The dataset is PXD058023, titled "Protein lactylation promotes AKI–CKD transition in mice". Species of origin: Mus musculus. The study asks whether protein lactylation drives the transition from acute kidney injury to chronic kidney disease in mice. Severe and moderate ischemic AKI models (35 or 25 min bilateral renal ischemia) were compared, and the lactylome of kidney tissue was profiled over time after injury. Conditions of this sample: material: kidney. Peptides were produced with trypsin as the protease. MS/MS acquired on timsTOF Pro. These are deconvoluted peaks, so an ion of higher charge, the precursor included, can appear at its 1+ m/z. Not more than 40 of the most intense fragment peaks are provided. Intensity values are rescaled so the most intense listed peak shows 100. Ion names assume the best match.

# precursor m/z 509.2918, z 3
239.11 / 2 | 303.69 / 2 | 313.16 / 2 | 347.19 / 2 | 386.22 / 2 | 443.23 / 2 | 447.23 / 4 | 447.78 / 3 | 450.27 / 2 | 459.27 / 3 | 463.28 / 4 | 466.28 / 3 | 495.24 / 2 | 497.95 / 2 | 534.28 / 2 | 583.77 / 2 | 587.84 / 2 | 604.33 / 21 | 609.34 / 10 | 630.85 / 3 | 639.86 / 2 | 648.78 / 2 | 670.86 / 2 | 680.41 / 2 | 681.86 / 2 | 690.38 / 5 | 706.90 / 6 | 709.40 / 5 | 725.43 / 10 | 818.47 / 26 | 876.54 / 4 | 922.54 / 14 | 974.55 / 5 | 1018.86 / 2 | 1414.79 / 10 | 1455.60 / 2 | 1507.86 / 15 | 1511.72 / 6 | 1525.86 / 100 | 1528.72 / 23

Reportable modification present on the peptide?
Yes, modified as follows: hydroxyisobutyrylation on K8.

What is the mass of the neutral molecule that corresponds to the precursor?
Neutral mass: 1524.854 Da; formula: (m/z − 1.00728) × 3.

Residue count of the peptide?
13 amino acid residues.

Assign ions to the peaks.
  604.33 y5
  818.47 y6
  459.27 y7++
  974.55 y8
  587.84 y10++
  706.90 y12++
  609.34 b6
  922.54 b8
  639.86 b11++
  690.38 b12++
  450.27 y7-H2O++
  630.85 b11-H2O++
  681.86 b12-NH3++
  1525.86 p

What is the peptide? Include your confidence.
ITHLSGVK(hib)DQLTK (prob. 90%)

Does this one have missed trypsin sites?
No missed sites.